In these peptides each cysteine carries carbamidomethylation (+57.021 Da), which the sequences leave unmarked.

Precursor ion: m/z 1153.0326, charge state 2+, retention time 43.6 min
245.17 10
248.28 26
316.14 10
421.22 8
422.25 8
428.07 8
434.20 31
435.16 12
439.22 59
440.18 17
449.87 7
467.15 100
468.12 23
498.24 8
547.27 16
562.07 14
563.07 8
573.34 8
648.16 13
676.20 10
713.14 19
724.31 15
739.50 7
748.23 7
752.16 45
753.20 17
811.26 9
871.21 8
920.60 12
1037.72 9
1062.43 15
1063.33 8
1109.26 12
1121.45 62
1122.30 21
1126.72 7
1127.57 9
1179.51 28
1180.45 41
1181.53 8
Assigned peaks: 248.28 [y2]; 434.20 [y3]; 648.16 [y5]; 811.26 [y6]; 1126.72 [y9]; 467.15 [b5]; 752.16 [b8]; 1179.51 [b13]; 1180.45 [y10-NH3]; 245.17 [a3]; 439.22 [a5]; 724.31 [a8]; 547.27 [y4 or b6-NH3]; 435.16 [y3 iso1]; 468.12 [b5 iso1]; 753.20 [b8 iso1]; 1181.53 [y10-NH3 iso1]
Top hit: ANSGHPGMPMGAAPM[+15.9949]AYTLWTK (85%)
Mods: oxidation on M15; Theoretical neutral mass: 2304.0490 Da; Mass error: +0.7 ppm; Source protein: Transketolase (tkt, P45694); Location: 23-44; Taxon: Bacillus subtilis

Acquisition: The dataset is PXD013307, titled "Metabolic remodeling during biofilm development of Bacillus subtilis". The specimen is from Bacillus subtilis subsp. subtilis NCIB 3610 = ATCC 6051 = DSM 10. The sample: strain: NCIB 3610; material: pellicle biofilm cells; time: 32 h. Protein cleavage by trypsin. Tandem mass spectra were obtained by HCD. Low-resolution MS/MS; allow 0.5 m/z on fragment masses.